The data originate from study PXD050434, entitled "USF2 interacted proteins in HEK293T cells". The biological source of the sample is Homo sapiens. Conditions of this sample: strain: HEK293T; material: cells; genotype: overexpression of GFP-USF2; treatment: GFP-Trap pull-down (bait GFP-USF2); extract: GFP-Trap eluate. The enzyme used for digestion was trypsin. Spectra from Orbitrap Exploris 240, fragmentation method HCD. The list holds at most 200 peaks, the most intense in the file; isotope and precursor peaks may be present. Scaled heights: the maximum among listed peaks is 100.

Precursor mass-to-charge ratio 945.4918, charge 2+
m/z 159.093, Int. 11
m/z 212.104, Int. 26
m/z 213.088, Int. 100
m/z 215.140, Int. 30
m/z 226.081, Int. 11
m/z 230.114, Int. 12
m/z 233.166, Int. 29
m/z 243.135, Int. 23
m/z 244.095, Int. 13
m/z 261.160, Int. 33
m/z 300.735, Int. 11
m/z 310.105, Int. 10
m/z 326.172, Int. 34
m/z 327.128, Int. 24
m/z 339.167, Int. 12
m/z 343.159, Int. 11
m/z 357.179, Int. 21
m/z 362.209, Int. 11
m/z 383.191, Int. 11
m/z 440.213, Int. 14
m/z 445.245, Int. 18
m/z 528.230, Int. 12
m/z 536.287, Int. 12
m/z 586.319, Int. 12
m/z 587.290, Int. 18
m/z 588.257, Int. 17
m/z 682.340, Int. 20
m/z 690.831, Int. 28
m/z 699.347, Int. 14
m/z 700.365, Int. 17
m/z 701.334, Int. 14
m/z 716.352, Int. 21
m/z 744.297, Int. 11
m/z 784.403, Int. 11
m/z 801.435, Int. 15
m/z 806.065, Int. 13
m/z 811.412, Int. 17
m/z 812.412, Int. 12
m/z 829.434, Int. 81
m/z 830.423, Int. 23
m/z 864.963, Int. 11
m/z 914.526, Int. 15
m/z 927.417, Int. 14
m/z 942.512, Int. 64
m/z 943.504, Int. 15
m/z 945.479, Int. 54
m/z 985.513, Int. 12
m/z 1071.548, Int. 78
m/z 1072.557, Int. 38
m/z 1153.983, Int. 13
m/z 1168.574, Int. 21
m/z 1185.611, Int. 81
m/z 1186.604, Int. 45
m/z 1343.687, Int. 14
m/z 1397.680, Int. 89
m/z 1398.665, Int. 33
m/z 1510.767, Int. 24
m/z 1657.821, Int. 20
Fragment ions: 212.104 is internal-NP; 213.088 is internal-PD; 215.140 is y2-H2O; 226.081 is internal-EN-H2O; 233.166 is internal-LF-CO; 243.135 is internal-EI; 244.095 is internal-EN; 261.160 is internal-LF; 326.172 is internal-PDL; 327.128 is internal-NPD; 339.167 is internal-LEN-H2O; 357.179 is internal-LEN; 362.209 is y3-H2O; 440.213 is internal-NPDL; 536.287 is b9++; 690.831 is b12-NH3++; 699.347 is b12++; 716.352 is b6; 801.435 is a7; 811.412 is b7-H2O; 812.412 is b7-H2O iso1; 829.434 is b7; 914.526 is a8; 942.512 is b8; 1071.548 is b9; 1072.557 is b9 iso1; 1168.574 is b10-NH3; 1185.611 is b10; 1186.604 is b10 iso1; 1397.680 is b12; 1510.767 is b13; 1657.821 is b14
Candidates, best first:
1. KLSEEEILENPDLFLT (confidence 99%)
PTMs: none
Molecular formula: C85H136N18O30
Calculated monoisotopic mass: 1888.9670 Da
Precursor mass error: +1.1 ppm
Bond coverage: 8 of 15
Source protein: Reticulocalbin-2 (RCN2, Q14257)
Protein positions: 282-297
Observed mass: 1888.969 Da
Order not fixed by the main ion series: K1-E6, P11-D12, L15-T16